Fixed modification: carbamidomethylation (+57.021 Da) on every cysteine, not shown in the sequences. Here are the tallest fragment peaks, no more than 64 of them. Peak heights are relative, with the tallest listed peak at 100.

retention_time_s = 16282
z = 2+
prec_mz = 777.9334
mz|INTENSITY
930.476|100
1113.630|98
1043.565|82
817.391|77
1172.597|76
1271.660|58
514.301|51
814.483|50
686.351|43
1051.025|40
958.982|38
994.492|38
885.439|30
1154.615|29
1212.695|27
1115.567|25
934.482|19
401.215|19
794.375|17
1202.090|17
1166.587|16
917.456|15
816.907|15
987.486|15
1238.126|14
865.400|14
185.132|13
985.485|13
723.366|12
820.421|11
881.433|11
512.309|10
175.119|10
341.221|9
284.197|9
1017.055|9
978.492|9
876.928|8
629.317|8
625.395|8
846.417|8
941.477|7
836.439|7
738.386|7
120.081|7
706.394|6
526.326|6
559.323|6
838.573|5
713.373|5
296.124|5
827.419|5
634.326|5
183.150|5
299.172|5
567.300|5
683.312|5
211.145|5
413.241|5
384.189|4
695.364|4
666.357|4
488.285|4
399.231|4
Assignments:
* 175.119 = y1 +R
* 401.215 = y3 +PE
* 514.301 = y4 +I
* 629.317 = y5 +D
* 686.351 = y6 +G
* 817.391 = y7 +M
* 930.476 = y8 +L
* 1043.565 = y9 +L
* 1172.597 = y10 +E
* 1271.660 = y11 +V
* 284.197 = b3 +AIV
* 512.309 = b5 +VE
* 625.395 = b6 +L
* 384.189 = y3-NH3
* 183.150 = internal-IP-CO
* 211.145 = internal-IP
Potential peptides:
- AIVVELLMGDIPER	very strong
Mods: none | Chemical formula: C69H119N17O21S | Theoretical neutral mass: 1553.8487 Da | Explained intensity: 44% | Bonds covered: 10 of 13 | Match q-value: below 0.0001

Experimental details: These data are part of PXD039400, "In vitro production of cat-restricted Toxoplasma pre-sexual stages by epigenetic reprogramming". Organisms in this study: Homo sapiens and Toxoplasma gondii RH. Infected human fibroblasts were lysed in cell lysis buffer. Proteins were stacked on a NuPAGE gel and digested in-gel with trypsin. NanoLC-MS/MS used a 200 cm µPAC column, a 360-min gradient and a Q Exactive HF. Protein digestion was performed with trypsin. What were the spectra measured on? Q Exactive HF.